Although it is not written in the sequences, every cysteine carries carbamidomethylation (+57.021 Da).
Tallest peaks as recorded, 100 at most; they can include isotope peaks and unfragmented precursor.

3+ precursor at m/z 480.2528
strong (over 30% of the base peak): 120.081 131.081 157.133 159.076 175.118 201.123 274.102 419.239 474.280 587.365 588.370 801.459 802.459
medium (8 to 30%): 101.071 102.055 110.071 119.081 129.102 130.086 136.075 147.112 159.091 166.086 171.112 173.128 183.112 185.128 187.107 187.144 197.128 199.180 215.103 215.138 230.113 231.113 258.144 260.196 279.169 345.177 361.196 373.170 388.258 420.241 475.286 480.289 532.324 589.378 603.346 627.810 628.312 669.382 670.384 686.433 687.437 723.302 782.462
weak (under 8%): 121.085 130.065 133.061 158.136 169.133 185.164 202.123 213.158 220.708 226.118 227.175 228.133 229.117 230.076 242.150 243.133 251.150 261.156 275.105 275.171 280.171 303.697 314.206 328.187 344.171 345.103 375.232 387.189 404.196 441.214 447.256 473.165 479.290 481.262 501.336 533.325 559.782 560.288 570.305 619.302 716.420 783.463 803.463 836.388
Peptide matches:
1. ALDNDQLHIPFR [99%]
Mods: none | Formula: C64H99N19O19 | Monoisotopic mass: 1437.7365 Da | Precursor mass error: +0.1 ppm | Cleavages seen: 7 of 11 | Order taken from the database: A1-L2, N4-Q6, P10-F11
Fragment ions: imm Q = 101.071, imm H = 110.071, imm F = 120.081, imm F iso1 = 121.085, a2 = 157.133, a2 iso1 = 158.136, y1 = 175.118, b2 = 185.128, int DND = 345.103, y3 = 419.239, y3 iso1 = 420.241, y7-NH3++ = 447.256, y4 = 532.324, y4 iso1 = 533.325, y9++ = 570.305, y10-NH3++ = 619.302, y10++ = 627.810, y10++ iso1 = 628.312, y5 = 669.382, y5 iso1 = 670.384, y6 = 782.462, y6 iso1 = 783.463

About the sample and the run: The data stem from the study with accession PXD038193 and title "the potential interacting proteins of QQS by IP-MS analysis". The sample under study is from Arabidopsis thaliana. Conditions of this sample: material: anthers; time: flower stage 12-15; genotype: QQS overexpression (35S:QQS-Flag); extract: anti-FLAG immunoprecipitation. The peptides result from digestion with trypsin. Acquired on LTQ with HCD.